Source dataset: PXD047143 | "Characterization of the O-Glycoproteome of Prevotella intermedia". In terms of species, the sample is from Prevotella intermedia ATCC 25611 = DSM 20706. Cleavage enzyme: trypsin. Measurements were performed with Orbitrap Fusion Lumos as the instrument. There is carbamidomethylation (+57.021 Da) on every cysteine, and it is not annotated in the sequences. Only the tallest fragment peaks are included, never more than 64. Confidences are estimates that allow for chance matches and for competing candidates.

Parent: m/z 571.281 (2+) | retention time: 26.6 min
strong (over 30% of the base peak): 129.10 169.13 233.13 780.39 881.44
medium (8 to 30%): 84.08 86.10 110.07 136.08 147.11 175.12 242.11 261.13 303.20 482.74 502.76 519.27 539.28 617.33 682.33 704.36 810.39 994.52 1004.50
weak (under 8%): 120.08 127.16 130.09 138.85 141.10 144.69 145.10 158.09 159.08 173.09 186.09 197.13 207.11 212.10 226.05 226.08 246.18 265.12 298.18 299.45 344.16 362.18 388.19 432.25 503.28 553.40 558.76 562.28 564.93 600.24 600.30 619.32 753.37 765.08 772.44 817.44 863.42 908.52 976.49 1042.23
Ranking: {"M(ox)ITYNAEGVK": "very strong"}
Modifications: oxidation on M1
Monoisotopic mass: 1140.5485 Da
Share of listed intensity explained: 66%
Cleavages seen: 9 of 9
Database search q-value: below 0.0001
Protein: Endoribonuclease YbeY (ybeY, A0A2D3NCF7)
Protein positions: 1-10
Species: Prevotella intermedia
Measured neutral mass: 1140.547 Da
Order not fixed by the main ion series: none
Fragment ions: y1 +K = 147.11, y2 +V = 246.18, y3 +G = 303.20, y4 +E = 432.25, y5 +A = 503.28, y6 +N = 617.33, y7 +Y = 780.39, y8 +T = 881.44, y9 +I = 994.52, b2 +M(ox)I = 261.13, b3 +T = 362.18, y1-H2O = 129.10, y1-NH3 = 130.09, y6-NH3 = 600.30, y8-H2O = 863.42, b2-CH4SO = 197.13, b3-CH4SO = 298.18, b3-H2O = 344.16, a2 = 233.13, parent-CH4SO(2+) = 539.28, parent-H2O(2+) = 562.28, NA-CO internal = 158.09, NA internal = 186.09, TY internal = 265.12, immonium K-NH3 = 84.08, immonium L/I = 86.10, immonium Y = 136.08